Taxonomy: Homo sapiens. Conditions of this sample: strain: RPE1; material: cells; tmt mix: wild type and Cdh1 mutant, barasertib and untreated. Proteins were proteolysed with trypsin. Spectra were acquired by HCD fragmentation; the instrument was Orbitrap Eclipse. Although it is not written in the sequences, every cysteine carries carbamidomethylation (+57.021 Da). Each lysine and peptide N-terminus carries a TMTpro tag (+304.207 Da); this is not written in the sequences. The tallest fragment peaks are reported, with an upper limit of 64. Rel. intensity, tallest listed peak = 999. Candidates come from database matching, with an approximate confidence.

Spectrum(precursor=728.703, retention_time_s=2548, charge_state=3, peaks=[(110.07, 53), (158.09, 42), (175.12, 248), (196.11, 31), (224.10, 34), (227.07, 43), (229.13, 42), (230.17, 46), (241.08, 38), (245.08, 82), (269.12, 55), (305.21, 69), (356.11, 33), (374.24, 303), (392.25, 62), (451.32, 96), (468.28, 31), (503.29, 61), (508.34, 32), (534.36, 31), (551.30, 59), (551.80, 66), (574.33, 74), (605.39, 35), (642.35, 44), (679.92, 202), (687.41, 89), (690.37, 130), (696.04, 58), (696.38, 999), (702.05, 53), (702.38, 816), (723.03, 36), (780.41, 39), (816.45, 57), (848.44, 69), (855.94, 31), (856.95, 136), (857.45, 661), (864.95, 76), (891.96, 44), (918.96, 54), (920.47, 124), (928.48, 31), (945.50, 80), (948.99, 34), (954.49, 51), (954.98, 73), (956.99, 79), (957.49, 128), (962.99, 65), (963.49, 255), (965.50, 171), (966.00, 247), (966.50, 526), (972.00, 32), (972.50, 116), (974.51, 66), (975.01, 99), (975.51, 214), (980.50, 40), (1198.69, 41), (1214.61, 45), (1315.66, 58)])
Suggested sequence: S[Phospho]PGNLTEREELAGSLAR
Confidence: 90%
Modified residues: phosphorylation on S1
Theoretical neutral mass: 2183.0908 Da
Share of listed intensity explained: 16%
Backbone bonds with an ion: 8 of 16
Taxon: Homo sapiens
Precursor neutral mass: 2183.087 Da
Residues the ladder does not order: P2-E7, G13-A16
Assigned peaks:
m/z 158.09: y1-NH3
m/z 175.12: y1
m/z 229.13: y2-NH3
m/z 305.21: intact tag
m/z 503.29: y5
m/z 551.30: y10 2+
m/z 551.80: y10 2+ isotope
m/z 574.33: y6
m/z 642.35: b4-H3PO4
m/z 687.41: y7
m/z 696.04: p-H3PO4 3+
m/z 723.03: p-NH3 3+
m/z 816.45: y8
m/z 848.44: y16-NH3 2+
m/z 856.95: y16 2+
m/z 945.50: y9